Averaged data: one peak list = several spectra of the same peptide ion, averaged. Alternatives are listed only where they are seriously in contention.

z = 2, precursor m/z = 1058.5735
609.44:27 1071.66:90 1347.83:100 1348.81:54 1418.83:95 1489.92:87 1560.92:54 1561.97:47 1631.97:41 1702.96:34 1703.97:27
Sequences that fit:
1. LGSGVAAAAAYLSNSTPLIPSR (0.90)
Modified residues: none
Chemical formula: C93H154N26O30
Explained intensity: 100%
Bonds covered: 7 of 21
Order not shown by the fragments: L1-V5, Y11-L12, S13-R22
Identified fragments:
- 609.44: b8-H2O+
- 1071.66: y10+
- 1347.83: y12+
- 1348.81: y12+ isotope
- 1418.83: y13+
- 1489.92: y14+
- 1560.92: y15+
- 1561.97: y15+ isotope
- 1631.97: y16+
- 1702.96: y17+
- 1703.97: y17+ isotope

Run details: Sample organism: Zea mays. The peptide ions were fragmented by HCD. Expect fragment mass errors of up to 0.5 m/z.